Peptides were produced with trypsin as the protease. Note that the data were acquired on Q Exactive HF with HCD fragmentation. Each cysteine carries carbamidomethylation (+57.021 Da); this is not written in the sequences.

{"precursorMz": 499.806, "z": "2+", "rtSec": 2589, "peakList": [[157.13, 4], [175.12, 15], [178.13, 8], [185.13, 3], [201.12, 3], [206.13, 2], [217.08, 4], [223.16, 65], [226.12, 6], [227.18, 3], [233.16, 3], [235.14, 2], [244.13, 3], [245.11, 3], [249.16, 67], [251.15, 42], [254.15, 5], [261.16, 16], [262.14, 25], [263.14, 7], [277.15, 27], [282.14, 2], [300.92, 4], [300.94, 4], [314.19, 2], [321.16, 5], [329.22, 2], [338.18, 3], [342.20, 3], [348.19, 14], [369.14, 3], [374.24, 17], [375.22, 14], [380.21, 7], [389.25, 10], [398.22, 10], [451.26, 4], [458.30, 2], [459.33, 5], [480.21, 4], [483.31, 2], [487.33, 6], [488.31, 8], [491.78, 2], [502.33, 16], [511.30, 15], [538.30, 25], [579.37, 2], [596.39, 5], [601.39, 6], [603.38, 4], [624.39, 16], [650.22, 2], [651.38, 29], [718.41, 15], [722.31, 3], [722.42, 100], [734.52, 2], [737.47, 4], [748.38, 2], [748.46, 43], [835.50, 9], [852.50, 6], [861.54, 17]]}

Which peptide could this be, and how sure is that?
HIFLLLDK
Conf.: 99%

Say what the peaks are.
223.16 = a2, 244.13 = y2-H2O, 245.11 = y2-NH3, 251.15 = b2, 262.14 = y2, 342.20 = internal-LLD, 374.24 = internal-IFL, 375.22 = y3, 380.21 = b3-H2O, 398.22 = b3, 483.31 = a4, 487.33 = internal-IFLL, 488.31 = y4, 511.30 = b4, 596.39 = a5, 601.39 = y5, 624.39 = b5, 737.47 = b6, 748.46 = y6, 852.50 = b7, 861.54 = y7

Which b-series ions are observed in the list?
b2, b3, b4, b5, b6 and b7.

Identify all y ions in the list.
y2, y3, y4, y5, y6 and y7.

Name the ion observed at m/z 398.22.
Peak m/z 398.22 -> b3: the first 3 residues (HIF), charge 1+.

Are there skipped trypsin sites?
No.